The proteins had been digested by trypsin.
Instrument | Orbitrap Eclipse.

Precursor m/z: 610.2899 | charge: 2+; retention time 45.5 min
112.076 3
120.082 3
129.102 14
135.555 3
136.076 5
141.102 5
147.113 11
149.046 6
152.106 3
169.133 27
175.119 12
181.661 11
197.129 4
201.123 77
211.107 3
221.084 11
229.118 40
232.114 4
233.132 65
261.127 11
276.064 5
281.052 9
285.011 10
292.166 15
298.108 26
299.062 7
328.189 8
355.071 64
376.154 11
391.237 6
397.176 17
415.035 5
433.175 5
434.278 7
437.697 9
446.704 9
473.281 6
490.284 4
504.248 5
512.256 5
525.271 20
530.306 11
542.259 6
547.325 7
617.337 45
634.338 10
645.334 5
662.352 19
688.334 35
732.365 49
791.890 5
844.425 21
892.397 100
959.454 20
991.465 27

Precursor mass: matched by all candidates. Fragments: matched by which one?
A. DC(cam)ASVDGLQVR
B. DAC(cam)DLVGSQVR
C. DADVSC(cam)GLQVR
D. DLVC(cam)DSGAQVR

DLVC(cam)DSGAQVR (D). Number of matched b and y ions: 2 for A, 1 for B, 1 for C and 10 for D.

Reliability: 99%
Peak identities: 175.119 -> y1 | 201.123 -> a2 | 211.107 -> b2-H2O | 229.118 -> b2 | 276.064 -> int. C(cam)D | 328.189 -> b3 | 437.697 -> y8-H2O++ | 446.704 -> y8++ | 473.281 -> y4 | 530.306 -> y5 | 617.337 -> y6 | 732.365 -> y7 | 892.397 -> y8 | 991.465 -> y9